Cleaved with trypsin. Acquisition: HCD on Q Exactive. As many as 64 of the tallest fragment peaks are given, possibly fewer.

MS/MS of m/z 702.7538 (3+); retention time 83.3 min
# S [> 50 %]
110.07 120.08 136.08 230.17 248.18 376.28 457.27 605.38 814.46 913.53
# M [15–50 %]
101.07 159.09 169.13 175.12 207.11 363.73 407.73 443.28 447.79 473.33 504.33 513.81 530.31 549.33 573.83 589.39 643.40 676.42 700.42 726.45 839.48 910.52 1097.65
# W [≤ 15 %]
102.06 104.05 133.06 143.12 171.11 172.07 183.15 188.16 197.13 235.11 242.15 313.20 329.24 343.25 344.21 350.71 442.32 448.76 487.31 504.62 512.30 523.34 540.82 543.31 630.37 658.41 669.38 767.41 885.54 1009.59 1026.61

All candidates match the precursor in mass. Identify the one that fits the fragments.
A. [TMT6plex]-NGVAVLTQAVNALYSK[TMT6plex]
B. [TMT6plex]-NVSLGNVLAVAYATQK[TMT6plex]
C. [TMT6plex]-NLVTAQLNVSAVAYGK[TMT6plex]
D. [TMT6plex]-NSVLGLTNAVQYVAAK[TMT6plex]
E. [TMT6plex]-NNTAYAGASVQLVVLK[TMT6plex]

B: [TMT6plex]-NVSLGNVLAVAYATQK[TMT6plex].

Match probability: 90%
Labelled peaks: 376.28 = y1+, 504.33 = y2+, 605.38 = y3+, 676.42 = y4+, 839.48 = y5+, 910.52 = y6+, 1009.59 = y7+, 540.82 = y8++, 344.21 = b1+, 443.28 = b2+, 530.31 = b3+, 643.40 = b4+, 700.42 = b5+, 814.46 = b6+, 913.53 = b7+, 1026.61 = b8+, 1097.65 = b9+, 487.31 = y2-NH3+, 658.41 = y4-H2O+, 512.30 = b3-H2O+, 885.54 = a7+, 143.12 = internal LG-CO, 171.11 = internal LG, 172.07 = internal GN, 207.11 = internal AY-CO, 235.11 = internal AY, 242.15 = internal AVA, 101.07 = Q immonium, 136.08 = Y immonium, 230.17 = whole tag